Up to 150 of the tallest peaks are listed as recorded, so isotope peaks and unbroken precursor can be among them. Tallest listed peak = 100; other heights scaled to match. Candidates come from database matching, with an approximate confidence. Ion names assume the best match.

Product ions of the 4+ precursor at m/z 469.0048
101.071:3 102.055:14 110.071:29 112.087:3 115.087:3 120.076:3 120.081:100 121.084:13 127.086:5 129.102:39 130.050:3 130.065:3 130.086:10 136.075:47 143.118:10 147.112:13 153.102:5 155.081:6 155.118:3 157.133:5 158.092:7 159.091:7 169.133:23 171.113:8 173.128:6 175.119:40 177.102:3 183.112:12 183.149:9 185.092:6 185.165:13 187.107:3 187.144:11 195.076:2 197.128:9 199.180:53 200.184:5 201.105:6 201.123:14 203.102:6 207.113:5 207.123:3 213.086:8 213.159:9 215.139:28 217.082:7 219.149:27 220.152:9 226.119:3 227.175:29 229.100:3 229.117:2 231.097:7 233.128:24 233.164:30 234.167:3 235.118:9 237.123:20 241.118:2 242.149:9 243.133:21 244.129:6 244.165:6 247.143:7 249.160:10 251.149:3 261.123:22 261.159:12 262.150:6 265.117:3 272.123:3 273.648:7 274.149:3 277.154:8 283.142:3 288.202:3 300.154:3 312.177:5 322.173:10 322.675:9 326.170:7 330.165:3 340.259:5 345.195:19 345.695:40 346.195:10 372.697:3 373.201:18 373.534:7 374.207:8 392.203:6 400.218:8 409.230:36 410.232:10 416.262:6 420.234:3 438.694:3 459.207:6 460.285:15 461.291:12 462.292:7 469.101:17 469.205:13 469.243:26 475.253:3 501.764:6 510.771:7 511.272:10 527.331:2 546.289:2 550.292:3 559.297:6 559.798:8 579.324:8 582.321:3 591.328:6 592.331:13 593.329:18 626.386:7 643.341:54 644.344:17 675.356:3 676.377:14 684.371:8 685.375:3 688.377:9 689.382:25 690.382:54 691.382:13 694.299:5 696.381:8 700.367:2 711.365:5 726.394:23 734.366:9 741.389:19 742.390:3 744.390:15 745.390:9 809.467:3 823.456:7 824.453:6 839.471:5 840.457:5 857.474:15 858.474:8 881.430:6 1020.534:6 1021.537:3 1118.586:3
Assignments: 643.34 y5, 199.18 a2, 136.08 immonium Y, 175.12 y1, 409.23 y3, 227.18 b2, 110.07 immonium H, 373.20 y9³⁺, 644.34 y5 iso1, 744.39 y6, 857.47 y7, 102.06 immonium E, 410.23 y3 iso1, 322.17 y5²⁺, 745.39 y6 iso1, 858.47 y7 iso1, 559.80 y9²⁺ iso1, 374.21 int. PYL, 373.53 y9³⁺ iso1, 510.77 y8²⁺, 273.65 y4²⁺, 158.09 y1-NH3, 392.20 y3-NH3, 1020.53 y8, 459.21 int. IETD, 559.30 y9²⁺, 501.76 y8-H2O²⁺, 312.18 y2, 340.26 b3, 200.18 a2 iso1, 420.23 y7-H2O²⁺, 372.70 y6²⁺, 475.25 int. PYLT, 274.15 y4²⁺ iso1, 550.29 y9-H2O²⁺, 112.09 immonium R-NH3, 1021.54 y8 iso1, 546.29 y4
Best candidate: LIIETDAPYLTPHPHR - 98%
Calculated mass: 1871.9894 Da; Intensity explained: 30%; Backbone bonds with an ion: 11 of 15; Order not shown by the fragments: E4-A7

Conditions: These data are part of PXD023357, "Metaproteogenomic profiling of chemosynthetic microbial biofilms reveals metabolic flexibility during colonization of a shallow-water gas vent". Metaproteogenomic study of filamentous chemosynthetic microbial biofilms at a shallow-water CO2/H2S gas vent, comparing a young biofilm (grown 4 days on glass slides) with an established filament community on rocks. One sample of each stage was analysed by label-free metaproteomics, with metagenomes used for protein identification. Sample conditions: organism: microbial mat metagenome (Epsilon- and Gammaproteobacteria); material: filamentous microbial biofilm; setting: shallow-water marine gas vent, about 3 m depth; extract: total protein, Laemmli buffer and urea, in-gel trypsin digest; method: label-free nanoLC-MS/MS, C18, Q Exactive HF, data-dependent acquisition. Digestion was done with trypsin.